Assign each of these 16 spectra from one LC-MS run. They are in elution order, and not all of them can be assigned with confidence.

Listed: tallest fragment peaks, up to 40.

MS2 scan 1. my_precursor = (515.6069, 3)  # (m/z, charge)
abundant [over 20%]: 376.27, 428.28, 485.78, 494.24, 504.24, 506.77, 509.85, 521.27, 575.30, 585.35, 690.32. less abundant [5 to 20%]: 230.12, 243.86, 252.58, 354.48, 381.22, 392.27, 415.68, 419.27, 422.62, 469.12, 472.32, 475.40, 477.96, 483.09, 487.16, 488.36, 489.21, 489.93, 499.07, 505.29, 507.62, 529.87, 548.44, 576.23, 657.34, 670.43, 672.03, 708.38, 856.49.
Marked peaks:
252.58,y2^2+
354.48,b6^2+
376.27,y1
419.27,y5^2+ or b7-18^2+
428.28,b7^2+
485.78,b8^2+
487.16,y2-17
488.36,y2-17 iso1
504.24,y2
505.29,y2 iso1
509.85,p-18^3+
521.27,b9^2+
575.30,y3
585.35,b10^2+
690.32,y4
708.38,b6
Matches: {"HRTEALM(+15.99)DAQK(+229.16)": "99%"}
Modifications: oxidation on M7 and a TMT 6/10/11-plex tag on K11
Chemical formula: C61[13C]4H110N19[15N]O21S
Mass error: +0.6 ppm
Cleavages seen: 5 of 10
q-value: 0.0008
Species: Homo sapiens

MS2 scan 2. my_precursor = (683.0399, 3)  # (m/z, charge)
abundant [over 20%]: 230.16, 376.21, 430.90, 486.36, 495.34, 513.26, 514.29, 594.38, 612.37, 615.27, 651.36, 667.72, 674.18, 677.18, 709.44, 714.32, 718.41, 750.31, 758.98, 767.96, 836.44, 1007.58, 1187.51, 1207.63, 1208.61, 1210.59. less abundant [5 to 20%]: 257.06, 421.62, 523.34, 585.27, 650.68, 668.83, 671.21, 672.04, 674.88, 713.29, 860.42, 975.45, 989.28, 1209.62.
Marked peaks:
257.06,y2^2+
376.21,y1
421.62,b5^2+
430.90,y5^2+
486.36,b6^2+
495.34,b2
513.26,y2
514.29,y2 iso1
585.27,b8-18^2+
594.38,b8^2+ or y3-18
612.37,y3
667.72,b9^2+ or y9-18^2+
709.44,b10-18^2+
713.29,y4
718.41,b10^2+
758.98,b11-18^2+
767.96,b11^2+ or y11-18^2+
836.44,b12^2+
860.42,y5
975.45,y6
1187.51,b8
Matches: {"(+229.16)-KHEAFETDFTVHK(+229.16)": "80%", "K(+229.16)HEAFETDFTVHK(+229.16)": "20%"}
Species: Homo sapiens

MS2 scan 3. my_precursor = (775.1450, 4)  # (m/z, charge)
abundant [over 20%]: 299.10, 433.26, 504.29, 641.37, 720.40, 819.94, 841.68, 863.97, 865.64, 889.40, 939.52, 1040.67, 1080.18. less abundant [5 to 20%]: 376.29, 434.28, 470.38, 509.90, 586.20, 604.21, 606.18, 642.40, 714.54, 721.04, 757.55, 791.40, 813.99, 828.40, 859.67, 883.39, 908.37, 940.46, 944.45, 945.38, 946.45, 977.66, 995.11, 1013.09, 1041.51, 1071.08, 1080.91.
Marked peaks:
376.29,y1
433.26,y2
434.28,y2 iso1
470.38,b8^2+
504.29,y3
509.90,y9^2+
641.37,b5
642.40,b5 iso1
720.40,y21^3+
757.55,b14^2+
819.94,y24^3+
939.52,b8
940.46,b8 iso1
946.45,y18^2+
995.11,y19^2+
1040.67,b20^2+
1071.08,y21-18^2+
1080.18,y21^2+
Matches: {"(+229.16)-GLAGLP(+15.99)GQP(+15.99)GPP(+15.99)GHP(+15.99)GPP(+15.99)GEP(+15.99)GTDGAAGK(+229.16)": "35%"}

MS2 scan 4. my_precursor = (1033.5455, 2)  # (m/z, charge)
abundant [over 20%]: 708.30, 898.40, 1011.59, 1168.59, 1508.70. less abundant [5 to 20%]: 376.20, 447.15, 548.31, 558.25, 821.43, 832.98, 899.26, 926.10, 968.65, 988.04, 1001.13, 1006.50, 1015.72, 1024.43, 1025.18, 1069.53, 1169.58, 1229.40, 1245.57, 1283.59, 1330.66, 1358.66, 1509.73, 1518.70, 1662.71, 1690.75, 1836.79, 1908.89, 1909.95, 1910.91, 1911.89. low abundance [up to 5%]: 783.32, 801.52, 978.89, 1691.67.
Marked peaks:
376.20,y1
447.15,y2
548.31,y3
558.25,b5
708.30,y4
783.32,b8
821.43,y5
832.98,y13^2+
898.40,b9
899.26,b9 iso1
926.10,y15^2+
968.65,y6
1024.43,p-18^2+
1069.53,y7
1168.59,y8
1169.58,y8 iso1
1245.57,b12
1283.59,y9
1330.66,a13
1358.66,b13
1508.70,y12
1509.73,y12 iso1
1518.70,b14
1662.71,a16
1690.75,b16
1691.67,b16 iso1
Matches: {"SQSVRPGADVTFIC(+57.02)TAK(+229.16)": "99%"}
Modifications: carbamidomethylation on C14 and a TMT 6/10/11-plex tag on K17
Chemical formula: C86[13C]4H149N24[15N]O28S
Mass error: -3.1 ppm
Cleavages seen: 12 of 16
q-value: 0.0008
Species: Homo sapiens

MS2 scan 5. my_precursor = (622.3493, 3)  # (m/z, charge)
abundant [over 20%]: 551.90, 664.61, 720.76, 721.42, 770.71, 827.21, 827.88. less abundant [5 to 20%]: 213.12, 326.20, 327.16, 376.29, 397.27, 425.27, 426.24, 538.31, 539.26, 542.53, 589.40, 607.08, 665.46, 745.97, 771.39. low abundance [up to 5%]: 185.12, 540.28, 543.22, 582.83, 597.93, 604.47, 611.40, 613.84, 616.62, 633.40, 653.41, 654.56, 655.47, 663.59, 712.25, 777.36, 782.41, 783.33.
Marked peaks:
185.12,a2
213.12,b2
326.20,b3
376.29,y1
397.27,a4
425.27,b4
538.31,b5
542.53,y7^2+
551.90,y12^3+
607.08,y8^2+
633.40,y3
653.41,b6
664.61,y9^2+
720.76,y10^2+
770.71,y11^2+
782.41,b7
783.33,b7 iso1
827.21,y12^2+
Matches: {"VLLVIDEPHTDWAK(+229.16)": "99%"}
Modifications: a TMT 6/10/11-plex tag on K14
Chemical formula: C84[13C]4H138N19[15N]O24
Mass error: -2.0 ppm
Cleavages seen: 8 of 13
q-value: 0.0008
Species: Homo sapiens

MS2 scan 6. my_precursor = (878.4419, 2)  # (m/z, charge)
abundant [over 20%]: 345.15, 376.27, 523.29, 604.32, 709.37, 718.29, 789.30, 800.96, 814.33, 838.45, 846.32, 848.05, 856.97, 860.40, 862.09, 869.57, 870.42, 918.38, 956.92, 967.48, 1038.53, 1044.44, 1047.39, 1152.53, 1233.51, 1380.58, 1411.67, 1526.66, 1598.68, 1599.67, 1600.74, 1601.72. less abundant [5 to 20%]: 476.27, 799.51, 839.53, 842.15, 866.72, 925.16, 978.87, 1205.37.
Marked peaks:
345.15,b1
376.27,y1
476.27,b2
523.29,y2
604.32,b3
709.37,y3
718.29,b4
789.30,b5
838.45,y4
839.53,y4 iso1
869.57,p-18^2+
918.38,b6
967.48,y5
1038.53,y6
1047.39,b7
1152.53,y7
1233.51,b8
1380.58,b9
1411.67,y9
Matches: {"(+229.16)-N(+0.98)MQNAEEWFK(+229.16)": "99%"}
Modifications: a TMT 6/10/11-plex tag on the N-terminus, deamidation on N1 and a TMT 6/10/11-plex tag on K10
Chemical formula: C73[13C]8H120N16[15N]2O23S
Mass error: -0.6 ppm
Cleavages seen: 9 of 9
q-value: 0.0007
Species: Homo sapiens

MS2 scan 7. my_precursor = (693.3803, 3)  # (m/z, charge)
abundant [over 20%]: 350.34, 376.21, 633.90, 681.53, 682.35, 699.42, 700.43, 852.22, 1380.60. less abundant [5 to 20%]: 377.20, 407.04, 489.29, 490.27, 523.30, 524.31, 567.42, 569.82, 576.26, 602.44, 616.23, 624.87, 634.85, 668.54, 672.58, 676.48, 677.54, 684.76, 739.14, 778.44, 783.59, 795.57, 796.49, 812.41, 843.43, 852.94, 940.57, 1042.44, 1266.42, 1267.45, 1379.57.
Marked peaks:
350.34,y4^2+
376.21,y1
377.20,y1 iso1
407.04,y5^2+
489.29,y2
569.82,b12^2+
602.44,y3
624.87,b13-18^2+
633.90,b13^2+
681.53,b14-18^2+ or y4-18
699.42,y4
700.43,y4 iso1
739.14,b8 or b15^2+
795.57,b16^2+ or y5-17
812.41,y5
852.22,b17^2+
940.57,y6
1266.42,b13
1267.45,b13 iso1
1379.57,b14
Matches: {"HGAGVAMDGQDVQLPLLK(+229.16)": "90%"}
Modifications: a TMT 6/10/11-plex tag on K18
Chemical formula: C88[13C]4H153N24[15N]O27S
Mass error: -0.1 ppm
Cleavages seen: 6 of 17
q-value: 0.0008
Species: Homo sapiens

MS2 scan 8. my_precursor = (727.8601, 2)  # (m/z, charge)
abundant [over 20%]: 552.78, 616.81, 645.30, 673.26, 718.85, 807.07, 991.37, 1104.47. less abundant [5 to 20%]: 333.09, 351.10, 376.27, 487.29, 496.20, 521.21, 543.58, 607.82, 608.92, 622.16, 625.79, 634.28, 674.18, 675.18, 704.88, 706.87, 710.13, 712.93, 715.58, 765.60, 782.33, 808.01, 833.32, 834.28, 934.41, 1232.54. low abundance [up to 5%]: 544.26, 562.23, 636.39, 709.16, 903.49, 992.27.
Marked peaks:
333.09,y3-18
351.10,y3
521.21,y5
622.16,y6
645.30,a4
673.26,b4
674.18,b4 iso1
718.85,p-18^2+
782.33,y7
833.32,b5
834.28,b5 iso1
934.41,b6
991.37,b7
992.27,b7 iso1
1104.47,b8
1232.54,b9
Matches: {"(+229.16)-LSDQC(+57.02)TGLQGF": "99%"}
Modifications: a TMT 6/10/11-plex tag on the N-terminus and carbamidomethylation on C5
Chemical formula: C59[13C]4H100N15[15N]O21S
Mass error: -1.2 ppm
Cleavages seen: 6 of 10
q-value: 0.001
Species: Homo sapiens

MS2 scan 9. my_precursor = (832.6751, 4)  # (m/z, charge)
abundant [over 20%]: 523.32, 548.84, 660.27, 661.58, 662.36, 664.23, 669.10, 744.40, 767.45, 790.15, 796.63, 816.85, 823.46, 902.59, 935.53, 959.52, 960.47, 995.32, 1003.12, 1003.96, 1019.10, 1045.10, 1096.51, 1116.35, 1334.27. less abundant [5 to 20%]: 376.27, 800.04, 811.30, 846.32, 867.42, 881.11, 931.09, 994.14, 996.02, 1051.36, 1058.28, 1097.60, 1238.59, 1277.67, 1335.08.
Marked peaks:
376.27,y1
523.32,y2
548.84,b7^2+
660.27,y3
744.40,y17^3+
767.45,b11^2+
790.15,y18^3+
846.32,b5
867.42,b13^2+
881.11,y20^3+
902.59,y5-18
931.09,b14^2+
935.53,b22^3+
959.52,b6
994.14,y15-18^2+ or y23-18^3+
995.32,b15^2+
1003.12,y15^2+
1045.10,b16^2+
1096.51,b7
1097.60,b7 iso1
1116.35,y17^2+
1238.59,y8
1277.67,b20^2+
1334.27,b21^2+
Matches: {"(+229.16)-VVEEC(+57.02)LHPEPNAQQEVGTC(+57.02)FLHFK(+229.16) picked at isotope +1": "99%"}
Modifications: a TMT 6/10/11-plex tag on the N-terminus, carbamidomethylation on C5, carbamidomethylation on C19 and a TMT 6/10/11-plex tag on K24
Chemical formula: C142[13C]8H230N36[15N]2O43S2
Cleavages seen: 14 of 23
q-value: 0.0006
Species: Homo sapiens

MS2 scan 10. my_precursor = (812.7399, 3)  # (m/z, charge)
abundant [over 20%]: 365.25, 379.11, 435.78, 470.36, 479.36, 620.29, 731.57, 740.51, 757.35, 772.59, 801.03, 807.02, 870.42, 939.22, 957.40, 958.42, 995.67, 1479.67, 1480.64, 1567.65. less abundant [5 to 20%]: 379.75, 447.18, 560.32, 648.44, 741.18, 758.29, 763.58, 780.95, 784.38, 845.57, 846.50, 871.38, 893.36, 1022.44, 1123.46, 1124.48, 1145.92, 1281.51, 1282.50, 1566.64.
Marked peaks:
447.18,y4
479.36,b8^2+
560.32,y5
731.57,y19^3+ or y13-18^2+
740.51,y13^2+
807.02,p-18^3+
939.22,b16^2+
957.40,b8
958.42,b8 iso1
995.67,b17^2+
1123.46,y10-17 or b20-17^2+
1479.67,y13
1480.64,y13 iso1
Matches: {"MLRQQRSGPLEAC(+57.02)YGELGQSR": "40%"}

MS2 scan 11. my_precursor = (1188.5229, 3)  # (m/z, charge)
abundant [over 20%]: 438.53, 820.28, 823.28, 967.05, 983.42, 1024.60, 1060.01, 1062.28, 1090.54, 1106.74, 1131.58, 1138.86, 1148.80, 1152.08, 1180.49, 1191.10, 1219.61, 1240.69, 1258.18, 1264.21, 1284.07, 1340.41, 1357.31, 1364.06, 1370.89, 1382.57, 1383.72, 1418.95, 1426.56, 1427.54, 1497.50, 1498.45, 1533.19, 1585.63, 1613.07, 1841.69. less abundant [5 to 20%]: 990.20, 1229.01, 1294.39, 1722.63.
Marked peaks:
823.28,y7
983.42,y8
990.20,b15^2+
1060.01,b17-18^2+
1062.28,y18^2+
1148.80,b18^2+
1219.61,b9
1229.01,y21^2+
1364.06,y24-17^2+ or y24-18^2+
1370.89,b22^2+
1382.57,b10
1418.95,b23^2+
1426.56,y12
1427.54,y12 iso1
1497.50,y13
1498.45,y13 iso1
1613.07,b27^2+
1841.69,b14
Matches: {"(+229.16)-TC(+57.02)AQEGMVLYGWTDHSAC(+57.02)SPVC(+57.02)PAGMEYR picked at isotope +1": "99%"}
Modifications: a TMT 6/10/11-plex tag on the N-terminus, carbamidomethylation on C2, carbamidomethylation on C18 and carbamidomethylation on C22
Chemical formula: C148[13C]4H229N40[15N]O48S5
Cleavages seen: 13 of 28
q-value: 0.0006
Species: Homo sapiens

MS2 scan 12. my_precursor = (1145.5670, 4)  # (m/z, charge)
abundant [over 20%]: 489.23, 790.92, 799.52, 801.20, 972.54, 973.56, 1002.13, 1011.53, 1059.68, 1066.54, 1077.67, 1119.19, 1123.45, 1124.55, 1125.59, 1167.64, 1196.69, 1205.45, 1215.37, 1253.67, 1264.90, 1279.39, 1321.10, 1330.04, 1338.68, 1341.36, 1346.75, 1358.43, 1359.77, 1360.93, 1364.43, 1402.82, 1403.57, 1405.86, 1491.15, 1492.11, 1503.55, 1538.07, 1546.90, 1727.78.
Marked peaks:
489.23,b3
799.52,y14^2+
972.54,y7
1011.53,b8
1059.68,y8
1066.54,b18^2+
1123.45,b19^2+
1124.55,b9
1125.59,b9 iso1
1167.64,y20^2+
1196.69,y9
1253.67,y10
1321.10,b36^3+
1330.04,y23-17^2+ or y23-18^2+
1338.68,y23^2+
1341.36,b22^2+
1364.43,y36^3+
1403.57,y24^2+
1491.15,b25^2+
1503.55,y26^2+
1546.90,y27^2+
1727.78,y30^2+
Matches: {"(+229.16)-SGDPSQPLLPQHSSLETQLFC(+57.02)EQGDGGTEGHSPSGILEK(+229.16) picked at isotope +1": "98%"}
Modifications: a TMT 6/10/11-plex tag on the N-terminus, carbamidomethylation on C21 and a TMT 6/10/11-plex tag on K39
Chemical formula: C190[13C]8H311N51[15N]2O69S
Cleavages seen: 16 of 38
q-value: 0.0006
Species: Homo sapiens

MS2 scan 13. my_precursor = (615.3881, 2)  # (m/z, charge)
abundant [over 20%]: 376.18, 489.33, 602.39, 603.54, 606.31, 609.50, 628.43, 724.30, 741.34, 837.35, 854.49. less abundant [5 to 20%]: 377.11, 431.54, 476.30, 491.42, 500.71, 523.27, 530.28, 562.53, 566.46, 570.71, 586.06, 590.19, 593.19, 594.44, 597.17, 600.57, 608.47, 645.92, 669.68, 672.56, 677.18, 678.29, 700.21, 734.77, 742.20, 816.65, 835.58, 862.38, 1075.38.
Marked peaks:
376.18,y1
377.11,y1 iso1
489.33,y2
500.71,y7^2+
602.39,y3
606.31,p-18^2+
628.43,b6
724.30,b7-17
741.34,b7
742.20,b7 iso1
816.65,y5
837.35,b8-17
854.49,b8
Matches: {"DNALTLLIK(+229.16)": "98%"}
Modifications: a TMT 6/10/11-plex tag on K9
Chemical formula: C53[13C]4H101N12[15N]O16
Mass error: +1.8 ppm
Cleavages seen: 5 of 8
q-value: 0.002
Species: Homo sapiens

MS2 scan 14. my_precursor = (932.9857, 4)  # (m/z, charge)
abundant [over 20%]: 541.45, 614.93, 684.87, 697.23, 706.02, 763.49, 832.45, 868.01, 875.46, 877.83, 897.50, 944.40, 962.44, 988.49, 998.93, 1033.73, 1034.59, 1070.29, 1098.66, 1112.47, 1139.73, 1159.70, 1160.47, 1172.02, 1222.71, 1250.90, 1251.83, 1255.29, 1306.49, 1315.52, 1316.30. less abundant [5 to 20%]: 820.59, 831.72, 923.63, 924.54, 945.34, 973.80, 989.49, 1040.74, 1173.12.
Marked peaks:
614.93,b9^2+
697.23,y4
706.02,y10^2+
763.49,y11^2+
831.72,b13^2+
875.46,b6
897.50,y6
944.40,b7-18 or b23^3+
962.44,b7
973.80,b24^3+
988.49,b16^2+
1033.73,y16^2+
1159.70,b19^2+
1172.02,y18^2+
1250.90,y20^2+
1315.52,y21^2+
Matches: {"(+229.16)-VGVVQYSHEGTFEAIQLDDERIDSLSSFK(+229.16) picked at isotope +1": "35%", "(+229.16)-VGVVQYSHEGTFEAIQ(+0.98)LDDERIDSLSSFK(+229.16)": "10%"}

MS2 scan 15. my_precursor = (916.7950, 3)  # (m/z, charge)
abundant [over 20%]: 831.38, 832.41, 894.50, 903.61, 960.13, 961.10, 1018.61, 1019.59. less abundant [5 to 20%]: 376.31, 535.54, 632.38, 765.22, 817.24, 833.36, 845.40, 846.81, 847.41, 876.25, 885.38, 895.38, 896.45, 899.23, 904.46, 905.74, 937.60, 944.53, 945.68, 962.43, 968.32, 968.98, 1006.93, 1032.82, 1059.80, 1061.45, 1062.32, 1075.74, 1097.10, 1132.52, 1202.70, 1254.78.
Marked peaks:
376.31,y1
765.22,y12^2+
831.38,b15-18^2+
845.40,y13^2+
885.38,y14-18^2+
894.50,y14^2+
968.32,y6
1018.61,y16^2+
1019.59,b18^2+
1059.80,b19-18^2+
Matches: {"IEDELITFVC(+57.02)ETASATC(+57.02)PVVHK(+229.16)": "85%"}
Modifications: carbamidomethylation on C10, carbamidomethylation on C17 and a TMT 6/10/11-plex tag on K22
Chemical formula: C117[13C]4H195N28[15N]O39S2
Mass error: -3.0 ppm
Cleavages seen: 7 of 21
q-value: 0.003
Species: Homo sapiens

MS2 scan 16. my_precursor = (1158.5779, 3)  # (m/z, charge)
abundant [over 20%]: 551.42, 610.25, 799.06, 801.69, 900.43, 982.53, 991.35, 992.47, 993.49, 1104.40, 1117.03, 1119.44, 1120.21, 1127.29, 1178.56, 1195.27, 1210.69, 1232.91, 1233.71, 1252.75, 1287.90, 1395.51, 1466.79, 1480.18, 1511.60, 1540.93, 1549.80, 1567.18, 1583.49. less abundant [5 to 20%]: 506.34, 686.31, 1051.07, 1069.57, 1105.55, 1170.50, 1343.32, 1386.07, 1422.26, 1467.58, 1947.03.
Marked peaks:
900.43,b7 or b16^2+
991.35,y6
1119.44,y7
1195.27,y18^2+
1386.07,y22-17^2+ or y22-18^2+
1466.79,b13
1480.18,y24^2+
1947.03,b17
Matches: {"(+229.16)-VSVVANTPSGPVEAFDFDEYQPEM(+15.99)LEK(+229.16) picked at isotope +1": "50%", "(+229.16)-VSVVANTPSGPVEAFDFDEYQ(+0.98)PEM(+15.99)LEK(+229.16)": "20%"}

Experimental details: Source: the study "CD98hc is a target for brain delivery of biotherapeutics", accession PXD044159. The sample was sourced from Homo sapiens. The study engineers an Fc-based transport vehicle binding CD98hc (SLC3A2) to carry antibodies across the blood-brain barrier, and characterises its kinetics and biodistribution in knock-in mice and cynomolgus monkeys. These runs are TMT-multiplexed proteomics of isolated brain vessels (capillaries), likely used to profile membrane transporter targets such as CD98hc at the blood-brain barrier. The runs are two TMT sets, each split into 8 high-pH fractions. Digest: trypsin. Fragmentation: CID; instrument: Orbitrap Fusion. Expect fragment mass errors of up to 0.5 m/z.